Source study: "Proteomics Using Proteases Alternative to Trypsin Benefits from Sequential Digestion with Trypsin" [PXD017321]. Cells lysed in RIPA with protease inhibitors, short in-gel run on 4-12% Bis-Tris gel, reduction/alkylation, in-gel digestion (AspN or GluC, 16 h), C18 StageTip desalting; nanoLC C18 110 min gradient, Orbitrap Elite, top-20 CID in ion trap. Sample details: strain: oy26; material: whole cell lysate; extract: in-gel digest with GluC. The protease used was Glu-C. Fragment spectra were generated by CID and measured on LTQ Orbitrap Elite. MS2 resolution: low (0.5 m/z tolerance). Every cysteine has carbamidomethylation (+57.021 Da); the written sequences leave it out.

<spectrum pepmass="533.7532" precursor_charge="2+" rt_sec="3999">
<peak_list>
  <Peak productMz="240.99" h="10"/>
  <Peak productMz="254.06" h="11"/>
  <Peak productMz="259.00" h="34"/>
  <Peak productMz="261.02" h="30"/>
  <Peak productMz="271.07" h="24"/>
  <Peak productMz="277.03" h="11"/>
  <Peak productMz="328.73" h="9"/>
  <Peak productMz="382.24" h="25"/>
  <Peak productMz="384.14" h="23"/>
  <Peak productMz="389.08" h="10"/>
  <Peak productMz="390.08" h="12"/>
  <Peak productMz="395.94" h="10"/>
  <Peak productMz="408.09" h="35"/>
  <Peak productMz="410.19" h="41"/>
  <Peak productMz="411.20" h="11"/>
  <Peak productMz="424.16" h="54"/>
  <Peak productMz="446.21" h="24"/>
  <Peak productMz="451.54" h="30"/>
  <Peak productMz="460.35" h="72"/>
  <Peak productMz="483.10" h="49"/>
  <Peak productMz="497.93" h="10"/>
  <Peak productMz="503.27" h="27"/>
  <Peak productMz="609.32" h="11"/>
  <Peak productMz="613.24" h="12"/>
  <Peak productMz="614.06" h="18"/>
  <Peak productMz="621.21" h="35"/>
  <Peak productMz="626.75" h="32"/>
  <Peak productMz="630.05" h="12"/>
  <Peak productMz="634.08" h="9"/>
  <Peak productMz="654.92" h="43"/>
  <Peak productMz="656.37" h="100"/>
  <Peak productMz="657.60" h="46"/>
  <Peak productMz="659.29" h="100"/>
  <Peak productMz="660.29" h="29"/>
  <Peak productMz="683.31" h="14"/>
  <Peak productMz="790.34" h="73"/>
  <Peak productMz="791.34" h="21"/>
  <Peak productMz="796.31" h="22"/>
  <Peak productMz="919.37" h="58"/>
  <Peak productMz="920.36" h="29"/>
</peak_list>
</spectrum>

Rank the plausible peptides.
  NRIFQMEE (0.99)

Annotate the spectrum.
254.06 → b2-NH3
271.07 → b2
277.03 → y2
384.14 → b3
390.08 → y3-H2O
408.09 → y3
460.35 → b7++
503.27 → a4
659.29 → b5
660.29 → b5 M+1
683.31 → y5
790.34 → b6
791.34 → b6 M+1
796.31 → y6
919.37 → b7
920.36 → b7 M+1

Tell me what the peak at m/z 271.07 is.
m/z 271.07, ion b2, the first 2 residues (NR), charge 1+.

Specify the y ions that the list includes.
y2, y3, y5 and y6.